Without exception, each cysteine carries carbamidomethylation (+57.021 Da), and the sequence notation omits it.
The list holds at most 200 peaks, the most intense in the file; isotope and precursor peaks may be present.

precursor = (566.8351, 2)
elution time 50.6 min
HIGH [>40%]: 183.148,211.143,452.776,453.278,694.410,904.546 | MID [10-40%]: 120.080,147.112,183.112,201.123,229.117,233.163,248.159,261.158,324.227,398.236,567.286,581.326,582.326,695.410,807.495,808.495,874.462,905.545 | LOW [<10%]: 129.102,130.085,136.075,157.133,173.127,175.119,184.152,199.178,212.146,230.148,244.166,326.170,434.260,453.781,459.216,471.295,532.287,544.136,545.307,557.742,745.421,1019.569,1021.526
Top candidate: LDPIIFSVTK
How sure: secure, 99%
Other contenders: none found
Elemental formula: C54H89N11O15 | Calculated mass: 1131.6540 Da | Error: +1.5 ppm | Protein: SUI1 domain-containing protein (eif-2d, Q18186) | Residues: 407-416 | Organism: Caenorhabditis elegans
Peak annotations: Imm-F at 120.080; y1-H2O at 129.102; y1-NH3 at 130.085; y1 at 147.112; internal PI-CO at 183.148; internal PI-CO isotope at 184.152; a2 at 201.123; internal PI at 211.143; internal PI isotope at 212.146; b2 at 229.117; y2-H2O at 230.148; internal IF-CO at 233.163; y2 at 248.159; internal IF at 261.158; internal PII at 324.227; b3 at 326.170; y4 at 434.260; y8++ at 452.776; y8++ isotope at 453.278; y8++ 2nd isotope at 453.781; internal PIIF at 471.295; y5 at 581.326; y5 isotope at 582.326; y6 at 694.410; y6 isotope at 695.410; y7 at 807.495; y7 isotope at 808.495; y8 at 904.546; y8 isotope at 905.545; y9 at 1019.569

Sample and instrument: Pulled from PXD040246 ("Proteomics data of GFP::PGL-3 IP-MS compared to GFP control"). The sample material stems from Caenorhabditis elegans. Experimental condition: material: embryos; treatment: heat stress (26 °C); extract: GFP-Trap immunoprecipitation. Peptides were produced with trypsin as the protease. Data were collected with HCD fragmentation on Orbitrap Exploris 480.